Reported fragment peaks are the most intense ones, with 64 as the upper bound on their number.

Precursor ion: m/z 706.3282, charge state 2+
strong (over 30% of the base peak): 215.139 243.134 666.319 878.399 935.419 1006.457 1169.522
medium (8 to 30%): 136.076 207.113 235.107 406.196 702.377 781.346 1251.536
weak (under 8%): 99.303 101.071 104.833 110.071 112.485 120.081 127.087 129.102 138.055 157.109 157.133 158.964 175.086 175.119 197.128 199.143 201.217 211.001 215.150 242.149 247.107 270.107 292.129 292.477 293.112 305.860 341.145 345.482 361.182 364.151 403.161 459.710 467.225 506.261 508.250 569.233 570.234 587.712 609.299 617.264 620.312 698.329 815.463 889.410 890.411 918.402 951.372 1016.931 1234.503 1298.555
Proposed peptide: IEYAGPDGTFGT[Formyl]R
Confidence in the match: 0.90
Other contenders: -
PTMs: formylation on T12
Mass error: +0.2 ppm
Bonds covered: 11 of 12
Source protein: Putative Surface associated S-layer protein (NCAV_0187, A0A2K5AP30)
Neutral mass: 1410.642 Da
Order taken from the database: G11-T12
Ion assignments:
935.42	y9
243.13	b2
878.40	y8
1006.46	y10
666.32	y6
1169.52	y11
215.14	a2
136.08	Y immonium
406.20	b3
207.11	internal YA-CO
781.35	y7
235.11	internal YA
175.12	y1
508.25	y4
292.13	internal YAG
293.11	internal EY
364.15	internal EYA
1298.56	y12
120.08	F immonium
361.18	y3
341.15	internal AGPD
609.30	y5
270.11	internal GPD
918.40	y9-NH3
157.11	y1-H2O

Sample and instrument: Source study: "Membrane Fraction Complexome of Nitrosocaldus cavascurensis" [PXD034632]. Origin (species): Candidatus Nitrosocaldus cavascurensis. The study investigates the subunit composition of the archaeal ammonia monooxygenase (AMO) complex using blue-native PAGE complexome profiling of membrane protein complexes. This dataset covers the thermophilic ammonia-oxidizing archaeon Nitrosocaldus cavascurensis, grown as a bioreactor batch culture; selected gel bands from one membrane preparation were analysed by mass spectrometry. The digest was prepared with trypsin. MS/MS acquired on Q Exactive HF. Peaks come from MaxQuant's processed lists, in which most multiply charged fragments are given as 1+.